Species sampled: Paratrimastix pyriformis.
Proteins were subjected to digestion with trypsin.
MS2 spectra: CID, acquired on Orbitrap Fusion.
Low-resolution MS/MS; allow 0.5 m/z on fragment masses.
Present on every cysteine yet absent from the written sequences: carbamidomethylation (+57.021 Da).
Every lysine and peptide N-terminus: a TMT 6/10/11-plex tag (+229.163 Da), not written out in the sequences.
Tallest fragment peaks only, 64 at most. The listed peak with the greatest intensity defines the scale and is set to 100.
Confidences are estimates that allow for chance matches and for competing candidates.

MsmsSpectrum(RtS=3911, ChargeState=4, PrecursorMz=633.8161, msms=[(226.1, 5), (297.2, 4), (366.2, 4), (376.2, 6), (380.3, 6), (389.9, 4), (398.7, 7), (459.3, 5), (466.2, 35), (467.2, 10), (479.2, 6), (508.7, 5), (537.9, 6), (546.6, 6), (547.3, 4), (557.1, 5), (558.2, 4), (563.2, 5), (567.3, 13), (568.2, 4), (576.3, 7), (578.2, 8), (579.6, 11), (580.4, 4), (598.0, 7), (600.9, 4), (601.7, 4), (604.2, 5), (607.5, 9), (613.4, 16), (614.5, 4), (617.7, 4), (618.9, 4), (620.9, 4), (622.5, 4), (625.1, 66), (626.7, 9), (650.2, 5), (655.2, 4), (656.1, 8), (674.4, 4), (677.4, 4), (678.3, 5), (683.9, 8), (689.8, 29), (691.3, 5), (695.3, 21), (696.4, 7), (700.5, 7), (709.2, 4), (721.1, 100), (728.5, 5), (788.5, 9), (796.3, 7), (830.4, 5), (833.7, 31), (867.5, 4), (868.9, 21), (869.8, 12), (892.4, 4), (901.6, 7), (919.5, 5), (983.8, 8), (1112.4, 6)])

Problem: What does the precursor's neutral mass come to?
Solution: The value is 2531.235 Da, the product of (m/z − 1.00728) and 4.

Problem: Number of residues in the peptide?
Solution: 23 residues long.

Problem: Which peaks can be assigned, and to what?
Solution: 466.2: y4 | 567.3: y5 +T | 695.3: y7 +GA | 796.3: y8 +T | 867.5: y9 +A | 901.6: y18(2+) | 626.7: b10(2+) | 655.2: b11(2+) +G | 721.1: b12(2+) +M | 833.7: b14(2+) +PQ | 868.9: b15(2+) +A | 919.5: b16(2+) +T | 983.8: b18(2+) +GA | 677.4: y7-H2O | 678.3: y7-NH3 | 467.2: y4+i | 568.2: y5+i | 696.4: y7+i

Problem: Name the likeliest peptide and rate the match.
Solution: GGQCVDAVVHGMPQATGATPGHR
Probability: 0.99
Runners-up: none close

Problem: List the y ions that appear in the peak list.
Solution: y4, y5, y7, y8, y9 and y18.

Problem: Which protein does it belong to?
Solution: Duf1000 Domain of Thioredoxin-Li 1 (PAPYR_4076, A0ABQ8UNG1), residues 22 to 44.

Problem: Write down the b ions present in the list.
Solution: b10, b11, b12, b14, b15, b16 and b18.

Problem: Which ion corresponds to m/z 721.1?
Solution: You are looking at b12(2+) at m/z 721.1, which corresponds to the first 12 residues (GGQCVDAVVHGM), charge 2+.